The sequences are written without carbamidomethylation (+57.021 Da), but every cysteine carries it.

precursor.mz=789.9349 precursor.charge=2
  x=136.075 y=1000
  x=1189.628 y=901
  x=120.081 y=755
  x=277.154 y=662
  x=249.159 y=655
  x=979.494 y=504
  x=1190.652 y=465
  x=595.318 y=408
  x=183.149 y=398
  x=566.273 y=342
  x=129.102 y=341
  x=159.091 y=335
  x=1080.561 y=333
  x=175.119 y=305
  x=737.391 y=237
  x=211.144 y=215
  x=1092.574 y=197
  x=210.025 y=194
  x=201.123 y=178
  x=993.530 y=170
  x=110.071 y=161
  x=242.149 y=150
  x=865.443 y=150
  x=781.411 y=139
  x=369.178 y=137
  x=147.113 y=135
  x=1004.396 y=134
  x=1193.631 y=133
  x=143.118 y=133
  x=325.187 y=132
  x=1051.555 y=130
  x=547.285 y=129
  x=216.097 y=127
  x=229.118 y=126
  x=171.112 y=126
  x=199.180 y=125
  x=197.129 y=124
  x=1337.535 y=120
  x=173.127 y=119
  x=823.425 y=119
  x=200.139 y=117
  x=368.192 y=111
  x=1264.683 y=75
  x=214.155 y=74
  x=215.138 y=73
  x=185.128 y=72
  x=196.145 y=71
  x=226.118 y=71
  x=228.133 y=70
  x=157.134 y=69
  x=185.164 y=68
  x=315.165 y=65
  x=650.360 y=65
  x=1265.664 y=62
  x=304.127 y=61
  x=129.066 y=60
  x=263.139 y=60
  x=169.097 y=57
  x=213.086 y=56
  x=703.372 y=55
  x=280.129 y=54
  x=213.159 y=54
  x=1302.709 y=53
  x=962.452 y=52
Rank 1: YLLPINQSFLNTR
Match probability: 0.99
Elemental formula: C73H115N19O20; Theoretical neutral mass: 1577.8566 Da; Intensity explained: 54%; Backbone bonds with an ion: 8 of 12; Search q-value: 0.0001; Measured neutral mass: 1577.855 Da; Order not shown by the fragments: Y1-L2, F9-T12
Identified fragments:
  x=136.075 y=1000 imm(Y)
  x=1189.628 y=901 y10
  x=120.081 y=755 imm(F)
  x=277.154 y=662 b2
  x=249.159 y=655 a2
  x=979.494 y=504 y8
  x=1190.652 y=465 unknown
  x=595.318 y=408 y10 2+
  x=183.149 y=398 internal-LP-CO
  x=566.273 y=342 unknown
  x=129.102 y=341 unknown
  x=159.091 y=335 unknown
  x=1080.561 y=333 unknown
  x=175.119 y=305 y1
  x=737.391 y=237 y6
  x=211.144 y=215 internal-LP
  x=1092.574 y=197 y9
  x=210.025 y=194 unknown
  x=201.123 y=178 unknown
  x=993.530 y=170 unknown
  x=110.071 y=161 unknown
  x=242.149 y=150 unknown
  x=865.443 y=150 y7
  x=781.411 y=139 unknown
  x=369.178 y=137 unknown
  x=147.113 y=135 unknown
  x=1004.396 y=134 unknown
  x=1193.631 y=133 unknown
  x=143.118 y=133 unknown
  x=325.187 y=132 internal-PIN
  x=1051.555 y=130 unknown
  x=547.285 y=129 unknown
  x=216.097 y=127 internal-QS
  x=229.118 y=126 unknown
  x=171.112 y=126 unknown
  x=199.180 y=125 unknown
  x=197.129 y=124 unknown
  x=1337.535 y=120 unknown
  x=173.127 y=119 unknown
  x=823.425 y=119 unknown
  x=200.139 y=117 internal-IN-CO
  x=368.192 y=111 unknown
  x=1264.683 y=75 unknown
  x=214.155 y=74 unknown
  x=215.138 y=73 unknown
  x=185.128 y=72 unknown
  x=196.145 y=71 unknown
  x=226.118 y=71 unknown
  x=228.133 y=70 internal-IN
  x=157.134 y=69 unknown
  x=185.164 y=68 unknown
  x=315.165 y=65 unknown
  x=650.360 y=65 y5
  x=1265.664 y=62 unknown
  x=304.127 y=61 unknown
  x=129.066 y=60 unknown
  x=263.139 y=60 unknown
  x=169.097 y=57 unknown
  x=213.086 y=56 unknown
  x=703.372 y=55 unknown
  x=280.129 y=54 unknown
  x=213.159 y=54 unknown
  x=1302.709 y=53 y11
  x=962.452 y=52 unknown

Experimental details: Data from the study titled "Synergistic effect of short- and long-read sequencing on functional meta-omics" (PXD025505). Sample conditions: organism: human gut metagenome; material: feces; clinical group: healthy; extract: protein fraction from sequential DNA/RNA/protein extraction, in-gel tryptic digest. Proteins were digested with trypsin. Data acquired on Q Exactive HF.